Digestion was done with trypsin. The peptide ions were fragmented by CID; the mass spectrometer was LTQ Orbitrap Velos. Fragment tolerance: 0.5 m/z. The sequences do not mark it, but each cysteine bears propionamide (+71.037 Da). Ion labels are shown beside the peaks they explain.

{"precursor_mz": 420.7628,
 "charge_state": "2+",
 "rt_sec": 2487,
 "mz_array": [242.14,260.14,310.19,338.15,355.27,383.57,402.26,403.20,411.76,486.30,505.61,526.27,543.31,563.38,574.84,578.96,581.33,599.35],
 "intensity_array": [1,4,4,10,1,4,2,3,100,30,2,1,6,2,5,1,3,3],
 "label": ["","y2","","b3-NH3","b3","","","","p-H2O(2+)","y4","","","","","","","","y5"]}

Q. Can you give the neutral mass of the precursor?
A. Mass (neutral) 839.511 Da, computed as (m/z − 1.00728) × 2.

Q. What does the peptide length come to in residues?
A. It contains 7 residues.

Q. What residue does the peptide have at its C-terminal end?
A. Lysine, symbol K.

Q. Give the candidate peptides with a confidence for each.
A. {"QLIPELK": "95%"}

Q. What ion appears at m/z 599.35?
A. The ion observed at m/z 599.35 is y5. It represents the last 5 residues (IPELK), charge 1+.

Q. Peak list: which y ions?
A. y2, y4 and y5.

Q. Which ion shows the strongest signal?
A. The identity of the m/z 411.76 peak is p-H2O(2+): the whole peptide after loss of water.

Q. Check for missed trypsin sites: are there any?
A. The peptide contains none.